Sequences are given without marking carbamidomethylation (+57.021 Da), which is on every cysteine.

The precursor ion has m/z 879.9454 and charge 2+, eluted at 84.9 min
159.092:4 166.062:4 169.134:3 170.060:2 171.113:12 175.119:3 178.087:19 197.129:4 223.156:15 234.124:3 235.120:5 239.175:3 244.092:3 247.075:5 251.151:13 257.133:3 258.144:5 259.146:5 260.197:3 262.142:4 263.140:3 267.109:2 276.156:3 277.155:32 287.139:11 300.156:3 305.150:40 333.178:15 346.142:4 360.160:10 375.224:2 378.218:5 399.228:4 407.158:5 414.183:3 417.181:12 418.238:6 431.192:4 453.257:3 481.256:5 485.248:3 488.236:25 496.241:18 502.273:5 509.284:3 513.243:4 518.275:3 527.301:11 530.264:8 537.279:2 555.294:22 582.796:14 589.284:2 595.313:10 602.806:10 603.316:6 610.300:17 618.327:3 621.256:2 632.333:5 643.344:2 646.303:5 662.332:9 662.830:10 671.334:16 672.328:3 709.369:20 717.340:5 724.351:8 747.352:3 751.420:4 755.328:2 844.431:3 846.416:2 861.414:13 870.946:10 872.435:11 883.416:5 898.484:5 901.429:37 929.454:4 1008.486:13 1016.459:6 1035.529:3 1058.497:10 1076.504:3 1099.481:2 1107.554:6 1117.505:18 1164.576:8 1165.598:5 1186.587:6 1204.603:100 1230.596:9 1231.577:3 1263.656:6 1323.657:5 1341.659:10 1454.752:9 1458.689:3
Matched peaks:
y2 +EK 276.156
y3 +G 333.178
y4 +Y 496.241
y5 +V 595.313
y6 +E 724.351
y7 +H 861.414
y8 +F 1008.486
y9 +V 1107.554
y10 +P 1204.603
y10++ 602.806
y11 +H 1341.659
y11++ 671.334
y12 +L 1454.752
b2 +(+42.01)-YV 305.150
b3 +L 418.238
b4 +H 555.294
b6 +PV 751.420
b7 +F 898.484
b8++ +H 518.275
b9 +E 1164.576
b9++ 582.796
b10 +V 1263.656
b10++ 632.333
y2-H2O 258.144
y10-H2O 1186.587
y11-H2O 1323.657
y11-H2O++ 662.332
y11-NH3++ 662.830
b2-H2O 287.139
b4-H2O 537.279
a1 178.087
a2 277.155
a4 527.301
p-H2O++ 870.946
int(PV-CO) 169.134
int(PV) 197.129
int(LH-CO) 223.156
int(HP) 235.120
int(LH) 251.151
int(VY) 263.140
int(HE) 267.109
int(HPVF) 481.256
int(VFHE) 513.243
int(PVFHE) 610.300
int(PVFHEV) 709.369
Likeliest peptide: (+42.01)-YVLHPVFHEVYGEK, leaning, 80%; else anything else, doubtful, 20%

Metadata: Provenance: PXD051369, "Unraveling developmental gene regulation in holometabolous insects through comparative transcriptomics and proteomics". The origin of the sample is Bombyx mori. Conditions of this sample: material: whole animal; time: pupa, day 3 post-pupation; stage: pupa. The protease used was trypsin. The peptide ions were fragmented by HCD; the mass spectrometer was Orbitrap Exploris 480.